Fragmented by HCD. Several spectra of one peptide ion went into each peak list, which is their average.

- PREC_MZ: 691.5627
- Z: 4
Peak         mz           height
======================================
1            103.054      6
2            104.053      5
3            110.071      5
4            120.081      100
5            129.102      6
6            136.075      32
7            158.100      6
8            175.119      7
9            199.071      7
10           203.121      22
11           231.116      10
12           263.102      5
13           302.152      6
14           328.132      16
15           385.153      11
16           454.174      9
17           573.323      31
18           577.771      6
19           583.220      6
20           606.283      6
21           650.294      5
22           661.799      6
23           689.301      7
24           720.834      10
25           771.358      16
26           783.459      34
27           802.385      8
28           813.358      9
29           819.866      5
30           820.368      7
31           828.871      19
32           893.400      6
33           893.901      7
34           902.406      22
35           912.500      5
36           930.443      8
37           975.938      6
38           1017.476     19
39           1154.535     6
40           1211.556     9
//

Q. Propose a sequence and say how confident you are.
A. MVAFSNYFFDTTQGHSQINGC[Pyro-carbamidomethyl]TVR (high, 99%)

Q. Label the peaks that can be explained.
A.
104.053: imm. M
110.071: imm. H
120.081: imm. F
136.075: imm. Y
175.119: y1
203.121: a2
231.116: b2
263.102: internal FD
302.152: b3
577.771: y10 2+
606.283: y11 2+
650.294: b6
661.799: y12-NH3 2+
689.301: y6
720.834: y13 2+
771.358: y14 2+
802.385: y7
813.358: b7
819.866: y15-H2O 2+
820.368: y15-H2O 2+ iso1
828.871: y15 2+
893.400: y16-H2O 2+
893.901: y16-H2O 2+ iso1
902.406: y16 2+
930.443: y8
975.938: y17 2+
1017.476: y9
1154.535: y10
1211.556: y11

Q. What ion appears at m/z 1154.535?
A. What appears at m/z 1154.535 is y10, namely the last 10 residues (HSQINGCTVR), charge 1+.

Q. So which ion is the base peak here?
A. The annotation at m/z 120.081 is imm. F, which stands for the immonium ion of phenylalanine.

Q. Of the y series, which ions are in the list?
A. y1, y6, y7, y8, y9, y10, y11, y13, y14, y15, y16 and y17.

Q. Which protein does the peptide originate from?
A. Tryptophanase (tnaA, P0A853), residues 128 to 151.